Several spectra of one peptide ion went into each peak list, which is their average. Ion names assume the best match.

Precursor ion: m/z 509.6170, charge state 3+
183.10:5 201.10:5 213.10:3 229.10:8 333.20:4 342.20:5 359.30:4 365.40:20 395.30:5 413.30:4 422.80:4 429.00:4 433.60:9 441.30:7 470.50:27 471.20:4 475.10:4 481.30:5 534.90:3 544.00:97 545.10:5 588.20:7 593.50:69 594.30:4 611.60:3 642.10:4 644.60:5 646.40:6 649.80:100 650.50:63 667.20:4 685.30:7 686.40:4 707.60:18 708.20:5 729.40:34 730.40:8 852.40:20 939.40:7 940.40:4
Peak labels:
  729.40 y_6
  365.40 y_6++
  939.40 y_8 +PI
  470.50 y_8++
  544.00 y_9++ +F
  593.50 y_10++ +V
  649.80 y_11++ +I
  433.60 y_11+++
  707.60 y_12++ +D
  229.10 b_2 +LD
  342.20 b_3 +I
  441.30 b_4 +V
  588.20 b_5 +F
  685.30 b_6 +P
  201.10 a_2
  686.40 b_6 iso1
  730.40 y_6 iso1
  940.40 y_8 iso1
Suggested sequence: LDIVFPIPGQYHK
Estimated confidence: confident
Mods: none | Chemical formula: C74H111N17O18 | Monoisotopic mass: 1525.8293 Da | Bond coverage: 7 of 12 | Species: Schizosaccharomyces pombe | Order not shown by the fragments: P8-K13

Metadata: In terms of species, the sample is from Schizosaccharomyces pombe. The fragments were produced by CID. Fragment tolerance: 0.5 m/z.